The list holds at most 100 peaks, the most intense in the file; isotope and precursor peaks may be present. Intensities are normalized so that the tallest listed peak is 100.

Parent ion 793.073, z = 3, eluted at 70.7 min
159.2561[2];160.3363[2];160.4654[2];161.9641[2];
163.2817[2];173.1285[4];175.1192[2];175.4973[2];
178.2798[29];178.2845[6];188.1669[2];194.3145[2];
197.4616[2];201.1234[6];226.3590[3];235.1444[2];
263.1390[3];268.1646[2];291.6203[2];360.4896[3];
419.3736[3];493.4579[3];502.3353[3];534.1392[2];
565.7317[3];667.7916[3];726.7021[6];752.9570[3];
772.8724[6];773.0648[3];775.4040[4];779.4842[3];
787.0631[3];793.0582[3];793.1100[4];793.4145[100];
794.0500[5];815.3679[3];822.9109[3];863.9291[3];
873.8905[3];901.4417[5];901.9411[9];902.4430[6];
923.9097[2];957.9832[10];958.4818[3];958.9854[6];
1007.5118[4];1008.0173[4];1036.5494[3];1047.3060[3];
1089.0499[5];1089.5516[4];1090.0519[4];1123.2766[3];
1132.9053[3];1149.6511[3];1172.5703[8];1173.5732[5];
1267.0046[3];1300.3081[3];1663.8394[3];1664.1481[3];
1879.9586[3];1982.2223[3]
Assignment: TVYVLGTVDGSIPHDFSLETAR, probability 90%
Modified residues: none | Calculated mass: 2376.1961 Da | Matched intensity: 27% | Bonds covered: 7 of 21 | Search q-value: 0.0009 | Protein: Putative ATP-dependent DNA helicase YjcD (yjcD, O31626) | Position in protein: 681-702 | Organism: Bacillus subtilis | Neutral mass: 2376.197 Da
Ions assigned: 957.9832: y18++; 901.9411: y17++ iso1; 1172.5703: y10+; 958.9854: y18++ iso2; 902.4430: y17++ iso2; 201.1234: b2+; 772.8724: y14++; 901.4417: y17++; 1173.5732: y10+ iso1; 1089.0499: y20++; 1089.5516: y20++ iso1; 173.1285: a2+; 1090.0519: y20++ iso2; 1008.0173: y19++ iso1; 1007.5118: y19++; 958.4818: y18++ iso1; 787.0631: parent-H2O+++; 863.9291: y16-H2O++; 175.1192: y1+

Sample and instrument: Derived from Bacillus subtilis subsp. subtilis str. 168. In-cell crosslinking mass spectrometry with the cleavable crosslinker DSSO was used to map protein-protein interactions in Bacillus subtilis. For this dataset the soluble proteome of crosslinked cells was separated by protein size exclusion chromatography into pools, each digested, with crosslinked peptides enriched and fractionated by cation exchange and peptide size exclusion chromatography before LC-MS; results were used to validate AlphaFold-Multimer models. The sample: strain: 168; material: cells, soluble proteome; treatment: in-cell crosslinking with DSSO; extract: crosslinked peptides enriched by cation exchange and size exclusion chromatography. Enzymatic digestion was performed using trypsin. Spectrometer: Orbitrap Fusion Lumos.